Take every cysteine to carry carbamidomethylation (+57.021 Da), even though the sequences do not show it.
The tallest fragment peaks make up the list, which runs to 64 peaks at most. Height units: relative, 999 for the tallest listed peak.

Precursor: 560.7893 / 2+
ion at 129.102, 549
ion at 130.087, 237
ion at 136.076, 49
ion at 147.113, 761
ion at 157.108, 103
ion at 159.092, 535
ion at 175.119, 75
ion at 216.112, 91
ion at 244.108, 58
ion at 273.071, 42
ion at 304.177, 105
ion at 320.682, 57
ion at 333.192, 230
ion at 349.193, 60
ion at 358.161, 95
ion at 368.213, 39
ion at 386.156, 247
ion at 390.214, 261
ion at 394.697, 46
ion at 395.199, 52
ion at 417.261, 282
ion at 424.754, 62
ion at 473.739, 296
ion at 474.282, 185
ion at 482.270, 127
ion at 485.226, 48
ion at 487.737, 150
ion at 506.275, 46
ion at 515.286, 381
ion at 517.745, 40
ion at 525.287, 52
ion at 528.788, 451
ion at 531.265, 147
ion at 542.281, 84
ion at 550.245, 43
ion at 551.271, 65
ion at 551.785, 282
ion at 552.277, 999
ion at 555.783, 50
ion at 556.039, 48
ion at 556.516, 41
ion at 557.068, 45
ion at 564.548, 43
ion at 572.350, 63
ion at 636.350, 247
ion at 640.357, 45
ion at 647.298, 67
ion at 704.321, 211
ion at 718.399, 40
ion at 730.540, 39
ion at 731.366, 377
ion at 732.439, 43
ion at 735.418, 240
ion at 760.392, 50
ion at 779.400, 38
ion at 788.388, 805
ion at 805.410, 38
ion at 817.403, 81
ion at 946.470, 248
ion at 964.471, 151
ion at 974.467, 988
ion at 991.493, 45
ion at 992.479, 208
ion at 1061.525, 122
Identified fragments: y1 at 147.11 | y2 at 333.19 | y3 at 390.21 | y4 at 550.25 | y5 at 647.30 | y6 at 704.32 | y7 at 817.40 | y8 at 964.47 | b2 at 304.18 | b3 at 417.26 | b4 at 474.28 | b6 at 731.37 | b7 at 788.39 | b7 2+ at 394.70 | b8 at 974.47 | b8 2+ at 487.74 | y1-H2O at 129.10 | y1-NH3 at 130.09 | a7 at 760.39 | a8 at 946.47 | p-H2O 2+ at 551.79 | p-NH3 2+ at 552.28 | int. GW-CO at 216.11 | int. GW at 244.11 | W immonium at 159.09
Assignment: RFLGPCGWK
Reliability: very high
Mods: only the fixed ones | Calculated mass: 1119.5648 Da | Precursor error: -0.6 ppm | Explained intensity: 66% | Neutral mass: 1119.564 Da | Order not fixed by the main ion series: none

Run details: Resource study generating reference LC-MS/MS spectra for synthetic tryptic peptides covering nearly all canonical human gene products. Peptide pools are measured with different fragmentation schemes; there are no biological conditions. The sample: run type: standard. Peptide fragmentation: HCD. Material: synthetic peptides.